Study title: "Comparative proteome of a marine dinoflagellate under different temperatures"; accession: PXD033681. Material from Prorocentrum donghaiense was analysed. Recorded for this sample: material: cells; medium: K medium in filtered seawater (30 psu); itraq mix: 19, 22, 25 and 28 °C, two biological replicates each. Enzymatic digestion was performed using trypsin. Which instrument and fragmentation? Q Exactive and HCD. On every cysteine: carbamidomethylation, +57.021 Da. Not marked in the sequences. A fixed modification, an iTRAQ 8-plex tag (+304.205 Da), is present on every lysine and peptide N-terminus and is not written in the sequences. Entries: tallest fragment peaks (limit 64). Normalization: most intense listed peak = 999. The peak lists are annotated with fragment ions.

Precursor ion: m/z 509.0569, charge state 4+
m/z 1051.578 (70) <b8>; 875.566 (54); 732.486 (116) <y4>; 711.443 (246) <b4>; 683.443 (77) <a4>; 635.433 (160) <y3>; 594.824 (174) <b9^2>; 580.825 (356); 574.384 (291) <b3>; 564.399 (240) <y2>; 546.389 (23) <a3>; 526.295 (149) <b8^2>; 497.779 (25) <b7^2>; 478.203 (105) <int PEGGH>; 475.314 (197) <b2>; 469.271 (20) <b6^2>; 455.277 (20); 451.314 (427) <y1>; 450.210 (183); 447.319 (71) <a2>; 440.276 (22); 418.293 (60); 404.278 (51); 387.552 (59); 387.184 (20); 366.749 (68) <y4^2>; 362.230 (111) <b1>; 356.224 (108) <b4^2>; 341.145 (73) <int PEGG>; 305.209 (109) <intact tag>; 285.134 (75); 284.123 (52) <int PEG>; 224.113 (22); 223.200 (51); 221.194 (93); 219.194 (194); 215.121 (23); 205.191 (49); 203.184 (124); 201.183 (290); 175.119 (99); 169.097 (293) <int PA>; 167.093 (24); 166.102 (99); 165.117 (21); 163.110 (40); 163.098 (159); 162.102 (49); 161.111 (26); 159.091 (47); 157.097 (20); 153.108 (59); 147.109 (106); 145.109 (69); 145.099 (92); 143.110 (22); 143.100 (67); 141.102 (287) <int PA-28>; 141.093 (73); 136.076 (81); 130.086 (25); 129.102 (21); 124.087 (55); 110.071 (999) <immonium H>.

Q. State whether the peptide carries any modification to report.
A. The answer is no.

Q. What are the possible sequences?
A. GLVHPEGGHIPALK
Match confidence: 99%

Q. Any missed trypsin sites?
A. None.

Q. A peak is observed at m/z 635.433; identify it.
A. mz=635.433; ion=y3; description=the last 3 residues (ALK), charge 1+

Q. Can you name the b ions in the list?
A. b1, b2, b3, b4, b6, b7, b8 and b9.

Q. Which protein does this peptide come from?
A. fructokinase (PCOR1329_LOCUS5698, A0ABN9PSZ3, Prorocentrum cordatum), residues 149 to 162 (shared; other genes: 1).